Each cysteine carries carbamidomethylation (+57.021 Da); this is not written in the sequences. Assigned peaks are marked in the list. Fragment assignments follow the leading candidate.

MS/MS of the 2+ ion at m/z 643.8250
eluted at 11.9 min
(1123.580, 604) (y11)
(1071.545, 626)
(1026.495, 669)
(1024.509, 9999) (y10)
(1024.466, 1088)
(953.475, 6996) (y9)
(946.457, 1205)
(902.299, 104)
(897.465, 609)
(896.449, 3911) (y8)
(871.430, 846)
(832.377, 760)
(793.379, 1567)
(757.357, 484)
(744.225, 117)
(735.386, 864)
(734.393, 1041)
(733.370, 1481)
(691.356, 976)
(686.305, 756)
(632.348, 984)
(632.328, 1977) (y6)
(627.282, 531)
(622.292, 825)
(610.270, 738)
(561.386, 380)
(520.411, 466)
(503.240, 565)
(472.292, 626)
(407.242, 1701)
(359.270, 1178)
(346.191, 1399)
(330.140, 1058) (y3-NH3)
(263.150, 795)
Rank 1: YVAGYTATLDGR
Confidence: 0.99
Modified residues: none; Error: +4.0 ppm; Share of listed intensity explained: 51%; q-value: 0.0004; Observed mass: 1285.635 Da; Stretches of unproven order: Y5-T6, A7-R12

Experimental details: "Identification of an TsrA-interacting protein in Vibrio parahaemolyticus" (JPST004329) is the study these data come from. TsrA-His6 immobilised on Ni-NTA beads and incubated with V. parahaemolyticus lysate; bound proteins separated by SDS-PAGE, Coomassie stained, ~17 kDa band excised for LC-MS/MS protein identification. The sample: organism: Vibrio parahaemolyticus; strain: RIMD2210633. The peptides result from digestion with trypsin.